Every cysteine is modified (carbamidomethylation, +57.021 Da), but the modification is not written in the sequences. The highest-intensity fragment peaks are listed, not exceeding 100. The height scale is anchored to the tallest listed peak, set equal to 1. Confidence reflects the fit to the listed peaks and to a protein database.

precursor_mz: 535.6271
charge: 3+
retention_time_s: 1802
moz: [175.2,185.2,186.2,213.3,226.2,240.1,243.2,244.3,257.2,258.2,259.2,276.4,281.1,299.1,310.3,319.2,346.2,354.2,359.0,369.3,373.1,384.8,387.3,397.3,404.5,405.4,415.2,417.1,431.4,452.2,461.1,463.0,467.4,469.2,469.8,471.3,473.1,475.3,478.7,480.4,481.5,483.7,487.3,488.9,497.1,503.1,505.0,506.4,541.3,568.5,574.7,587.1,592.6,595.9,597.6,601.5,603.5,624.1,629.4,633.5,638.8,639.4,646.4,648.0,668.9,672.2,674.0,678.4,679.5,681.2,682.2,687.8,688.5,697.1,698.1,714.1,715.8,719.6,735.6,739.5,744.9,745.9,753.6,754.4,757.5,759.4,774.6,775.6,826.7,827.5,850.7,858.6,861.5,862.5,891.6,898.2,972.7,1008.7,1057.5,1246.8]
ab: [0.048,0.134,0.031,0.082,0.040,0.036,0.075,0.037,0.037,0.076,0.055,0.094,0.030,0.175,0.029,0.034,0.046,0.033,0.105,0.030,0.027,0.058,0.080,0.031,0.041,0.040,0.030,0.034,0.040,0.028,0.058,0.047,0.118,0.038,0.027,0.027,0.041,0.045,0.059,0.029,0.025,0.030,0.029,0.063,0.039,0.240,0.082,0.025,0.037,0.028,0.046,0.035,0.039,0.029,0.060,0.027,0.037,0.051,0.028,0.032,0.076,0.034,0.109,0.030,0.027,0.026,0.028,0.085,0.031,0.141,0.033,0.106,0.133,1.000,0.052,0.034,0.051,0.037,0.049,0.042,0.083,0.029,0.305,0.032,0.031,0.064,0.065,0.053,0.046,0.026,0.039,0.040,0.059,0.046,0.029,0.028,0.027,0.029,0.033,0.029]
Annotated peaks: 276.4 = y2 +EK | 646.4 = y5 +QLE | 774.6 = y6 +Q | 431.4 = y7^2 +S | 1008.7 = y8 +F | 505.0 = y8^2 | 697.1 = y11^2 +KQQ | 753.6 = y12^2 +L | 213.3 = b2 +VL | 597.6 = b5 +KQQ | 387.3 = y3-H2O | 185.2 = a2
Putative peptide: VLKQQFSQQLEEK (confidence 99%)
Mods: none
Calculated mass: 1603.8570 Da
Explained intensity: 33%
Bonds covered: 7 of 12
Precursor neutral mass: 1603.859 Da

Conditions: The analysed material came from Sus scrofa domesticus. Sample details: strain: Pietrain; material: epididymal spermatozoa; health: mature fertile; fraction: gel band 15; extract: SDS extraction, SDS-PAGE in-gel tryptic digest. The protease used was trypsin. MS2 spectra: CID, acquired on LTQ Orbitrap Velos. MS2 resolution: low (0.5 m/z tolerance).